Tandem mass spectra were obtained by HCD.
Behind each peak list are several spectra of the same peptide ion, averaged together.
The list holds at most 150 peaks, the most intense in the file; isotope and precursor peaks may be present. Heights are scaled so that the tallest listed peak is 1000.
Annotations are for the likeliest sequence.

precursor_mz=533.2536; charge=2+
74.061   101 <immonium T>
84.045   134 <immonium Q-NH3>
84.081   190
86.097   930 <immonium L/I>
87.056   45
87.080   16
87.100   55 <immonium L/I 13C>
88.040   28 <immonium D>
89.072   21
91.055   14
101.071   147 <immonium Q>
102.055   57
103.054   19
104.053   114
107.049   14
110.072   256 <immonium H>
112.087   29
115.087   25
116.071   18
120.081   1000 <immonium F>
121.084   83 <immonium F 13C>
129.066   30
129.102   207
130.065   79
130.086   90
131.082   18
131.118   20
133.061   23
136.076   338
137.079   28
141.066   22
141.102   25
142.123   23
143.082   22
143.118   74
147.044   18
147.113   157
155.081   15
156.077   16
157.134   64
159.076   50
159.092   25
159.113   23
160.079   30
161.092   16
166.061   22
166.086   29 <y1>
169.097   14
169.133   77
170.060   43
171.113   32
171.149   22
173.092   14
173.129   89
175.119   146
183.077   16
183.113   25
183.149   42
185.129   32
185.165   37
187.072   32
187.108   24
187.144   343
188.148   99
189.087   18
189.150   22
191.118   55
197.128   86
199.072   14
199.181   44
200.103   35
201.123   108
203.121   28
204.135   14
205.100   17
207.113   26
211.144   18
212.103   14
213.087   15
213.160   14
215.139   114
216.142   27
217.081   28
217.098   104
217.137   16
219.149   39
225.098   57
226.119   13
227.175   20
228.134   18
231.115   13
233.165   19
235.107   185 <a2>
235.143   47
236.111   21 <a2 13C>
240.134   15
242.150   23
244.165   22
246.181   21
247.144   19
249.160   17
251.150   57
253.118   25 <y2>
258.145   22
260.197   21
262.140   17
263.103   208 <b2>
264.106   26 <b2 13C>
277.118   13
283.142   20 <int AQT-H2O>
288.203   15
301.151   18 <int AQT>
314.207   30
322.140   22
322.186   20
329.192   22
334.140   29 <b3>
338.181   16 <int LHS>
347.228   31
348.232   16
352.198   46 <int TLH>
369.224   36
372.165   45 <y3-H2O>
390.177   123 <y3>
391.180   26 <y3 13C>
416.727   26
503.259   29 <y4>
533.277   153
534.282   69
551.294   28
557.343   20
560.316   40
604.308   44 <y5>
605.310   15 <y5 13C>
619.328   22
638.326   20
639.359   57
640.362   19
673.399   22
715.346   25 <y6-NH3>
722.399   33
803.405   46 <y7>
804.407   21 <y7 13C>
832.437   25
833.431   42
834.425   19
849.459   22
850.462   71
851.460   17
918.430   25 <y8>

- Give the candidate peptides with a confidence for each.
  FDAQTLHSF
Match confidence: 0.99

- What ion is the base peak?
  It is immonium F at m/z 120.081: the immonium ion of phenylalanine.

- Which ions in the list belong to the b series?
  b2 and b3.

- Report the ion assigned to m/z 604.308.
  That peak, m/z 604.308, is y5: the last 5 residues (TLHSF), charge 1+.

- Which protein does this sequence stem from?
  Hydroxycarboxylate dehydrogenase B (hcxB, P30178), residues 7 to 15.